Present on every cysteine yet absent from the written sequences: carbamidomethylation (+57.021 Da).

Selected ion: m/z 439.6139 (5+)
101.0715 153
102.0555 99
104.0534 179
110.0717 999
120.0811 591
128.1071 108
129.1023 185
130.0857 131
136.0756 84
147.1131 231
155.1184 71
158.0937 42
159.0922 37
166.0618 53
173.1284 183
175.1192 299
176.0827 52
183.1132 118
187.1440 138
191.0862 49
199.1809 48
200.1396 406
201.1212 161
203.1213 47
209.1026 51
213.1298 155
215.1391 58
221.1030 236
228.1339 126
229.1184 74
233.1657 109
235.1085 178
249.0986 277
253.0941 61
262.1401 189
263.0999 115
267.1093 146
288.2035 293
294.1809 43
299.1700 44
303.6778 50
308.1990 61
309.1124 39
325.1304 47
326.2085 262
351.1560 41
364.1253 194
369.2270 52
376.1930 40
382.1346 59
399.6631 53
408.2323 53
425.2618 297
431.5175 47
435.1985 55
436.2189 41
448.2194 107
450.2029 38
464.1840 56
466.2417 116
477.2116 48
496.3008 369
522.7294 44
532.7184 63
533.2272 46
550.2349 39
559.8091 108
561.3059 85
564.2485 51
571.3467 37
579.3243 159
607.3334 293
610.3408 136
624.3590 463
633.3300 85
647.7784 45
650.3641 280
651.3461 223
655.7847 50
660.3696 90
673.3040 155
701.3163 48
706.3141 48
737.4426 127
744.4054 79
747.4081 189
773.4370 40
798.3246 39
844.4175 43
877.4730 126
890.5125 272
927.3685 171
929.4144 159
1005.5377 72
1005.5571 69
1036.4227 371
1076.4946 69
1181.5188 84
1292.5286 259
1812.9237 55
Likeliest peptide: EHDYRDEHLDFIQAHLR (99%)
Modified residues: none; Formula: C96H140N30O30; Theoretical neutral mass: 2193.0352 Da; Intensity explained: 43%; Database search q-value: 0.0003; Measured neutral mass: 2193.033 Da
Annotated peaks: imm Q at 101.0715, a(1) at 102.0555, imm H at 110.0717, imm F at 120.0811, imm Y at 136.0756, y(1)-17 at 158.0937, y(1) at 175.1192, int AH at 209.1026, int LD at 229.1184, b(2)-18 at 249.0986, int HD at 253.0941, b(2) at 267.1093, y(2) at 288.2035, b(5)(2+) at 351.1560, b(3)-18 at 364.1253, y(6)(2+) at 369.2270, b(3) at 382.1346, b(6)-18(2+) at 399.6631, y(3)-17 at 408.2323, y(3) at 425.2618, int DYR at 435.1985, b(7)-18(2+) at 464.1840, y(4) at 496.3008, b(8)-18(2+) at 532.7184, y(5)-17 at 607.3334, y(5) at 624.3590, y(6) at 737.4426, b(6)-18 at 798.3246, b(7)-18 at 927.3685, b(10)-18 at 1292.5286, y(14) at 1812.9237

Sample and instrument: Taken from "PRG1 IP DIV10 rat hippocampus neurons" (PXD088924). organism=Rattus norvegicus. Conditions of this sample: material: primary hippocampal neurons, immunoprecipitate; time: 10 days in vitro. The sample was digested using trypsin. Analysis was carried out on Q Exactive HF-X. The software merged each recognised isotope cluster into one peak at charge 1.